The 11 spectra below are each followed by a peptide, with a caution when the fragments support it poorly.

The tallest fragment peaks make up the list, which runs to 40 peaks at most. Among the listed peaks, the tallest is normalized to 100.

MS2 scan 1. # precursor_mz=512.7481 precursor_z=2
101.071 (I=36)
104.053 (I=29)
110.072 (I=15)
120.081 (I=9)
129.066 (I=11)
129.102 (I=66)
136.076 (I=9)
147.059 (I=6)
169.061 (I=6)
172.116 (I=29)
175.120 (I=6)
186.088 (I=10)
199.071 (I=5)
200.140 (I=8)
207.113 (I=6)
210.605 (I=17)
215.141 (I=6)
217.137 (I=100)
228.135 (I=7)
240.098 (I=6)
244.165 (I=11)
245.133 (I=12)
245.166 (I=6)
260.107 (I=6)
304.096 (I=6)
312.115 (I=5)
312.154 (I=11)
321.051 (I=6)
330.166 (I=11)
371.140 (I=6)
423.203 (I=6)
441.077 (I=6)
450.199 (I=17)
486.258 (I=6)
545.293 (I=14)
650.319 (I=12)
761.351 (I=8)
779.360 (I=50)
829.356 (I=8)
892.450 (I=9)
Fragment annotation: y3 (450.20); y5 (650.32); y6 (779.36); y7 (892.45); b2 (245.13); y1-H2O (129.10); y6-H2O (761.35); a2 (217.14); int(IES-H2O) (312.15); int(IES) (330.17); M immonium (104.05)
Match: MIESIC[+71.0371]EK as its M+1 isotope [80%]

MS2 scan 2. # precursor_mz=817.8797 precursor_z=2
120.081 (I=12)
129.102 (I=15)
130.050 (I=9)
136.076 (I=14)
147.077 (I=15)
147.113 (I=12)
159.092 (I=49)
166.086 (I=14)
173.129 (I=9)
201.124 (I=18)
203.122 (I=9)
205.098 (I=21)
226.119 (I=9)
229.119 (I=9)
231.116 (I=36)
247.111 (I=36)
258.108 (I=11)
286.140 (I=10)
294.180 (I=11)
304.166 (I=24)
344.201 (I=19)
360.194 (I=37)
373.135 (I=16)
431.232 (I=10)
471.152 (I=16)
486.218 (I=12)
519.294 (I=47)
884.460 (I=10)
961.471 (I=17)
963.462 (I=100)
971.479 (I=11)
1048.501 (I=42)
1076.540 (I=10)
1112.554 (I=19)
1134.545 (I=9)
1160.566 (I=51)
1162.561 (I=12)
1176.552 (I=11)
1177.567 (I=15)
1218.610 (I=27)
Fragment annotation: y1 (147.11); y2 (294.18); y4 (519.29); y8 (963.46); y9 (1076.54); y1-H2O (129.10); b4-NH3 (471.15); int(GEA) (258.11); int(N[+0.9840]GEA) (373.14); F immonium (120.08); W immonium (159.09)
Match: WN[+0.9840]GEALPESMPQFK [85%]

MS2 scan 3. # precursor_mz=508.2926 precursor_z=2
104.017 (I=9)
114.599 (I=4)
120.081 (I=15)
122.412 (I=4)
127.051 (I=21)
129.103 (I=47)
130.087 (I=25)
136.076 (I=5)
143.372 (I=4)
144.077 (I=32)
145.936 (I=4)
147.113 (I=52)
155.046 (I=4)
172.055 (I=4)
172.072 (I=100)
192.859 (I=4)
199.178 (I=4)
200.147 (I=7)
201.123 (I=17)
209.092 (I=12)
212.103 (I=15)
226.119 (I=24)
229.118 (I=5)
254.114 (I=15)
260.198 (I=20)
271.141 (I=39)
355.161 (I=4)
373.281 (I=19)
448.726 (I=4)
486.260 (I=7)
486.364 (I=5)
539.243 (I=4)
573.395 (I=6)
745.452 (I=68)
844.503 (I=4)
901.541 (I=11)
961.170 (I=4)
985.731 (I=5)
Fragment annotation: y1 (147.11); y2 (260.20); y3 (373.28); y4 (486.36); y5 (573.40); y7 (745.45); y8 (844.50); y9 (901.54); b2 (172.07); b3 (271.14); y1-H2O (129.10); y1-NH3 (130.09); b2-NH3 (155.05); b3-NH3 (254.11); a2 (144.08); int(SI) (201.12)
Match: NGVGN[+0.9840]SILIK [95%]

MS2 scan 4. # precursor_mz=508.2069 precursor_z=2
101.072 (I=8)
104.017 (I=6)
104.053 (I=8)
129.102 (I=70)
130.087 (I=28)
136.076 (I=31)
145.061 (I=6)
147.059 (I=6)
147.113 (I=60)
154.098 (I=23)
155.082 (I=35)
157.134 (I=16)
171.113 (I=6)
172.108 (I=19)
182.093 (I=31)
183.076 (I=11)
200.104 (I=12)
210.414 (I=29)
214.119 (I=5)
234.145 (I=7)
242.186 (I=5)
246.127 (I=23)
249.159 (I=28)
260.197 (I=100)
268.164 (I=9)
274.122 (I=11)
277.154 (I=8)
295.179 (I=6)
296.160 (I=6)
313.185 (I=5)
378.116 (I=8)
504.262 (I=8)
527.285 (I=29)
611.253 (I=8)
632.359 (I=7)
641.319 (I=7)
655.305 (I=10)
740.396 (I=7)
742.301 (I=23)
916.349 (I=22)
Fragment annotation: y1 (147.11); y2 (234.15); y5 (611.25); y6 (742.30); y7 (916.35); b2 (274.12); y1-H2O (129.10); y1-NH3 (130.09); a2 (246.13); int(MMN[+0.9840]) (378.12); M immonium (104.05)
Match: VC[+71.0371]MMN[+0.9840]MSK [80%]

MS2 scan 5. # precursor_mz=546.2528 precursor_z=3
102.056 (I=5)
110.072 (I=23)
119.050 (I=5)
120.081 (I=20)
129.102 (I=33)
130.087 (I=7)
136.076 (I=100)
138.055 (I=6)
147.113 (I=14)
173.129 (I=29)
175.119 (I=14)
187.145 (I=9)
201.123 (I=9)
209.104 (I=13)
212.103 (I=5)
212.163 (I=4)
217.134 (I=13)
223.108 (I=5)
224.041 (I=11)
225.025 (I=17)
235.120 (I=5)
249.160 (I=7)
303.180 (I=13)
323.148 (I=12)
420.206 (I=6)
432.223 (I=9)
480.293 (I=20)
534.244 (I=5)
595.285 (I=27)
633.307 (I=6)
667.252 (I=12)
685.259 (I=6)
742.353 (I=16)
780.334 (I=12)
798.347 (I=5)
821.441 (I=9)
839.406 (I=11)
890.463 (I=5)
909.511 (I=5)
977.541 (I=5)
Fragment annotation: y1 (175.12); y2 (303.18); y3 (432.22); y4 (595.29); y5 (742.35); y6 (839.41); y6++ (420.21); b6 (685.26); b7 (798.35); b6-H2O (667.25); b7-H2O (780.33); a1 (102.06); H immonium (110.07); F immonium (120.08); Y immonium (136.08)
Match: EMGHTELPFYQ[+0.9840]QR [85%] / EMGHTELPFYQQ[+0.9840]R [10%]

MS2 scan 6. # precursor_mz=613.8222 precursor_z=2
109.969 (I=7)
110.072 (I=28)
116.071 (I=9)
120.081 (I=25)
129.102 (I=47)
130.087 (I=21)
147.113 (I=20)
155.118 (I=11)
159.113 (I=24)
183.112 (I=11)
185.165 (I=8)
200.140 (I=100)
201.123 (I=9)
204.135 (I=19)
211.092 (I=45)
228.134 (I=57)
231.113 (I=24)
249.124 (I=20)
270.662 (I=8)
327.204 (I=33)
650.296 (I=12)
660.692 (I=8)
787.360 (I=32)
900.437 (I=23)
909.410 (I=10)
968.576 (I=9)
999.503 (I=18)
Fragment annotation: no ion series assigned
Match: unassigned

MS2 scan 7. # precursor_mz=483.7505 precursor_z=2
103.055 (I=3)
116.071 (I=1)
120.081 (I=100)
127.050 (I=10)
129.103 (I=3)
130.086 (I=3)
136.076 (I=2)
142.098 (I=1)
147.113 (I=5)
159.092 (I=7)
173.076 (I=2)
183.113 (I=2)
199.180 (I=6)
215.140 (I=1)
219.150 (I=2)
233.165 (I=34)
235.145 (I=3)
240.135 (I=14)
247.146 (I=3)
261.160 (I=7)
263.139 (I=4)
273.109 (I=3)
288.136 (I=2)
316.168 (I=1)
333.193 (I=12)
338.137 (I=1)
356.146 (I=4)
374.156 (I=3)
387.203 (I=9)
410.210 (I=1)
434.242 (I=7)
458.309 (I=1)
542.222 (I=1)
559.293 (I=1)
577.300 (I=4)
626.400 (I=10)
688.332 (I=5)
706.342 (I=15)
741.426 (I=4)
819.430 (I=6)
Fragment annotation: y1 (147.11); y2 (333.19); y3 (434.24); y4 (577.30); y5 (706.34); y6 (819.43); b2 (261.16); y1-H2O (129.10); y1-NH3 (130.09); y2-NH3 (316.17); y4-H2O (559.29); y5-H2O (688.33); a2 (233.17); int(EE[+14.0157]) (273.11); int(TW) (288.14); int(EE[+14.0157]T-H2O) (356.15); int(EE[+14.0157]T) (374.16); F immonium (120.08); W immonium (159.09)
Match: FLEE[+14.0157]TWK [90%]

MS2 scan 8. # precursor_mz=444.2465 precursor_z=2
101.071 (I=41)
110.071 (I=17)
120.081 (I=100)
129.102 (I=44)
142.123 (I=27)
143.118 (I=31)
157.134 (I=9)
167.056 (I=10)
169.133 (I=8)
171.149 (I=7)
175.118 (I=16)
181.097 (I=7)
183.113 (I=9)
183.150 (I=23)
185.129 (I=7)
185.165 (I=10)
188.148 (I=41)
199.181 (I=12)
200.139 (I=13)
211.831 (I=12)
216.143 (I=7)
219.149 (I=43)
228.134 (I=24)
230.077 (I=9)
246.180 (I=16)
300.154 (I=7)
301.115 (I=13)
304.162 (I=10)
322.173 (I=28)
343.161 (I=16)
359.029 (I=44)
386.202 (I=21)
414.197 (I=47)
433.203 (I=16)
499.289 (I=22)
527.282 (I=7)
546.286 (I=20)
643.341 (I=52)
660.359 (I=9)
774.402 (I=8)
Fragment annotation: y2 (246.18); y6 (660.36); y7 (774.40); b2 (228.13); b5 (527.28); y1-H2O (129.10); y6-NH3 (643.34); y6-NH3++ (322.17); a2 (200.14); a5 (499.29)
Match: LNIDAN[+0.9840]VK [70%] / LN[+0.9840]IDANVK [5%]

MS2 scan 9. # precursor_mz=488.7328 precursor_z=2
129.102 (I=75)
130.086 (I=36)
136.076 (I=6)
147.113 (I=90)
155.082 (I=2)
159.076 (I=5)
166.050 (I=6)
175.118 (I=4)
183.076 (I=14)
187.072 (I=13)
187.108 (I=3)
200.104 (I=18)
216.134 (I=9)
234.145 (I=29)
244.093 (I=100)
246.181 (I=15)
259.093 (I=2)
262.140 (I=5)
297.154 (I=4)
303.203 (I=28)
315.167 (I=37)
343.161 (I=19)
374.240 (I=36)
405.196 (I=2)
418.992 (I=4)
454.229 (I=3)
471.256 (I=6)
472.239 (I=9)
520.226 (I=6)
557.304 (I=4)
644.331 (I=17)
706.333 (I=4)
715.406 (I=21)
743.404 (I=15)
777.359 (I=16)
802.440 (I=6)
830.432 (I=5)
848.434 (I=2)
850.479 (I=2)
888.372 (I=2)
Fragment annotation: y1 (147.11); y2 (262.14); y3 (405.20); y4 (520.23); y6 (706.33); y7 (777.36); b2 (200.10); y1-H2O (129.10); y1-NH3 (130.09); b2-NH3 (183.08)
Match: AQASVDE[+14.0157]DK [80%] / AQASVD[+14.0157]EDK [5%]

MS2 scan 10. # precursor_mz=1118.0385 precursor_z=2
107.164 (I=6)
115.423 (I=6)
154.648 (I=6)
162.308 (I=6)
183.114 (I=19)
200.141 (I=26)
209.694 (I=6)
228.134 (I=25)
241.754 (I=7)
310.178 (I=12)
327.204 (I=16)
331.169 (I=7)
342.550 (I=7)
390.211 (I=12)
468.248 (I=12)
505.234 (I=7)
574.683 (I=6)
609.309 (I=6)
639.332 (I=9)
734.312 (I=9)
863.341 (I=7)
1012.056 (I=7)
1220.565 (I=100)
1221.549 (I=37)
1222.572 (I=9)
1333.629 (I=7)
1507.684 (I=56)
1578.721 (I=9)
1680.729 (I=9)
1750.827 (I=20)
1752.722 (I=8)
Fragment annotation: y3 (390.21); y4 (505.23); y6 (734.31); y7 (863.34); y10 (1220.57); y11 (1333.63); y12 (1507.68); y13 (1578.72); y15 (1750.83); b2 (228.13); b3 (327.20); b3-NH3 (310.18); b5-NH3 (468.25); a2 (200.14)
Match: QVVSAATAC[+71.0371]IPFLENDDSNR[+14.0157] [35%]

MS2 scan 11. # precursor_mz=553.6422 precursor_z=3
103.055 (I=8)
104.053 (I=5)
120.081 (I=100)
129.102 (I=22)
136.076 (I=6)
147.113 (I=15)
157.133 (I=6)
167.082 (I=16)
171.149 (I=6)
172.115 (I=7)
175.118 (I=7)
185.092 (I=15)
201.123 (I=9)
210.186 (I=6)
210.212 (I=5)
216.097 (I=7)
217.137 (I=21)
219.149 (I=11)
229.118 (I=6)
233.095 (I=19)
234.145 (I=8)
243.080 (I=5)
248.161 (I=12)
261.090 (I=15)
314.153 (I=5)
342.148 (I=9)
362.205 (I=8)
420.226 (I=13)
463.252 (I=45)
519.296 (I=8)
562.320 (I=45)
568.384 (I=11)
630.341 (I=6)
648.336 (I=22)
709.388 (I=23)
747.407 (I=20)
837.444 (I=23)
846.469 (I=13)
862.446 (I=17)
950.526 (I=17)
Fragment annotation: y1 (147.11); y2 (248.16); y3 (362.21); y4 (463.25); y5 (562.32); y6 (709.39); b5 (568.38); b8 (837.44); b9 (950.53); y1-H2O (129.10); int(VT) (201.12); int(TN) (216.10); int(DL) (229.12); F immonium (120.08)
Match: KVQLVGD[-18.0106]DLFVTNTK [45%] / KVQLVGDD[-18.0106]LFVTNTK [45%]

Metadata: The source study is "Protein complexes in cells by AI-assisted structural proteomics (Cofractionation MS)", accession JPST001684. The biological source of the sample is Bacillus subtilis subsp. subtilis str. 168. Digestion enzyme: trypsin. The mass spectrometer used for acquisition was Q Exactive.